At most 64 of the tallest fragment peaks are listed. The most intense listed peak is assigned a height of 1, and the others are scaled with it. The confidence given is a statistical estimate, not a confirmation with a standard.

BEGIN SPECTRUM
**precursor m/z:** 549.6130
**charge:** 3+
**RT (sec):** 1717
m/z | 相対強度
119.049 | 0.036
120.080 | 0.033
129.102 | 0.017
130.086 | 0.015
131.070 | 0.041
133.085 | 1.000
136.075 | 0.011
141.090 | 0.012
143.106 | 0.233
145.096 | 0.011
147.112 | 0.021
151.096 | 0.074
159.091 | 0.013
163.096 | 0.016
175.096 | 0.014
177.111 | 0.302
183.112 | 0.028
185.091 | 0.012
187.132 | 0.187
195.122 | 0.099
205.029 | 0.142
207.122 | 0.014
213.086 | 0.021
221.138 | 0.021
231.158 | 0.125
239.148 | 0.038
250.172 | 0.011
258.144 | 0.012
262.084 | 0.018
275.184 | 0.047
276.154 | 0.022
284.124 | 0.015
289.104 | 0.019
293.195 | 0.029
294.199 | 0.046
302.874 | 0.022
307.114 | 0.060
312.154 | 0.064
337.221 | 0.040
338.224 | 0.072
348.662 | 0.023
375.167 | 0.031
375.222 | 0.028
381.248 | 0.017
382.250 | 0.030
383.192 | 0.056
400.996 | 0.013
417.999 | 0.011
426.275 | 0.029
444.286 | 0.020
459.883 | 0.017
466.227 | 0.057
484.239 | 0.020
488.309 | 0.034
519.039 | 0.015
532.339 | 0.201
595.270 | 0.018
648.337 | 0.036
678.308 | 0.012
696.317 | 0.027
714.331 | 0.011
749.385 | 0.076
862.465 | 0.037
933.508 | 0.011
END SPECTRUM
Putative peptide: [Delta:H(2)C(2)]-VGEATETALTC[Carbamidomethyl]LVEK (low, 40%)
Observed mass: 1645.817 Da
Peak labels:
147.112  y1 +K
276.154  y2 +E
375.222  y3 +V
488.309  y4 +L
648.337  y5 +C[Carbamidomethyl]
749.385  y6 +T
862.465  y7 +L
933.508  y8 +A
183.112  b2 +[Delta:H(2)C(2)]-VG
312.154  b3 +E
383.192  b4 +A
484.239  b5 +T
714.331  b7 +ET
129.102  y1-H2O
130.086  y1-NH3
258.144  y2-H2O
466.227  b5-H2O
595.270  b6-H2O
696.317  b7-H2O

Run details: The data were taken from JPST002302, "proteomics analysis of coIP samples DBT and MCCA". The sample comes from Mus musculus. Recorded for this sample: treatment: anti-DBT antibody pull-down. Digest: trypsin. Mass spectrometer Q Exactive, fragmentation HCD.